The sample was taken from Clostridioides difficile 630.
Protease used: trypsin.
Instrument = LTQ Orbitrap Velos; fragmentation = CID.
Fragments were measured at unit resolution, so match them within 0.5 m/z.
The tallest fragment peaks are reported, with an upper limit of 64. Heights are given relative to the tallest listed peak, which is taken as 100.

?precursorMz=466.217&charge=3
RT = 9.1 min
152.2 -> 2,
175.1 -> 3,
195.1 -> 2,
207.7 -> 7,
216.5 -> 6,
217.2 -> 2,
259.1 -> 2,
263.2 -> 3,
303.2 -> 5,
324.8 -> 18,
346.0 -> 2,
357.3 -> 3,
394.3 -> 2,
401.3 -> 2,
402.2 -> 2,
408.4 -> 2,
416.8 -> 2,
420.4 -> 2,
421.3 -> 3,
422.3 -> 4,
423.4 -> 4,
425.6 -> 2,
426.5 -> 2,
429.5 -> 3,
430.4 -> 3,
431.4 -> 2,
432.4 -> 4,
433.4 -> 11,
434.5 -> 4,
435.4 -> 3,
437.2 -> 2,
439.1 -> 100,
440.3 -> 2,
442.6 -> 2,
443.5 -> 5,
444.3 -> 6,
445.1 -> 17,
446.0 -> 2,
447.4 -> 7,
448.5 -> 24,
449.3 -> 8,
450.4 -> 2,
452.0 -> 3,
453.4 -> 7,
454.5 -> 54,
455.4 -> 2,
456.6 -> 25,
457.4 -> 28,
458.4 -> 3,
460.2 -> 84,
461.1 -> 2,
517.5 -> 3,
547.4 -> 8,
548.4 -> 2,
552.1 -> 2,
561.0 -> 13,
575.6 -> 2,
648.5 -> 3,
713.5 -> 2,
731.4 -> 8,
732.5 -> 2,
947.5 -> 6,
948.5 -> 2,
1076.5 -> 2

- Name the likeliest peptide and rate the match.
  EM(ox)SKQETDEKR
Posterior probability: 0.99

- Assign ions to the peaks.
  175.1 (y1); 259.1 (b2-18); 303.2 (y2); 324.8 (y5^2+); 432.4 (y3); 453.4 (y7^2+); 460.2 (parent-18^3+); 517.5 (y8^2+); 547.4 (y4); 548.4 (y4 13C); 561.0 (y9^2+); 648.5 (y5); 731.4 (b6-18); 732.5 (b6-18 13C); 947.5 (b8-18); 1076.5 (b9-18)